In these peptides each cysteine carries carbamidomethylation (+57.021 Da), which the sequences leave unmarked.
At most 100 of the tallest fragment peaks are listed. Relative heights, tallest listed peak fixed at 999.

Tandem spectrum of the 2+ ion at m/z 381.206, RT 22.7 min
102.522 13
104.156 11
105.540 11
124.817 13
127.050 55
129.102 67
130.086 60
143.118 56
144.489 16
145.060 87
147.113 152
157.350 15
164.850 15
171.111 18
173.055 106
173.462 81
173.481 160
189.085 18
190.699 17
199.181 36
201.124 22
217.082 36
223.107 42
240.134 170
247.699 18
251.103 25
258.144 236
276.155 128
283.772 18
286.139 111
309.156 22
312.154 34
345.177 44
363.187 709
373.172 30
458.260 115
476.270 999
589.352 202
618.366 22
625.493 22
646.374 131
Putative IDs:
  DGLLSEK, 0.99
Mods: none
Intensity explained: 80%
Bond coverage: 6 of 6
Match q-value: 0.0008
Species: Schizosaccharomyces japonicus
Order not fixed by the main ion series: none
Assignments:
ion	m/z
y1	147.113
y2	276.155
y3	363.187
y4	476.270
y5	589.352
y6	646.374
b2	173.055
b3	286.139
y1-18	129.102
y1-17	130.086
y3-18	345.177
y4-18	458.260
a2	145.060
a3	258.144
internal GL-28	143.118
internal GL	171.111
internal SE-28	189.085
internal LS	201.124
internal SE	217.082

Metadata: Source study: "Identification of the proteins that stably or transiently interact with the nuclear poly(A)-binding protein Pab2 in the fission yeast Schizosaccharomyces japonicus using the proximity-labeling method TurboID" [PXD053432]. Organism(s): Schizosaccharomyces japonicus. The sample: material: vegetative cells; genotype: parental strain (untagged); treatment: no bait (parental control); extract: streptavidin enrichment of biotinylated proteins. The proteins were cleaved with trypsin. Fragmentation: HCD; instrument: Orbitrap Fusion.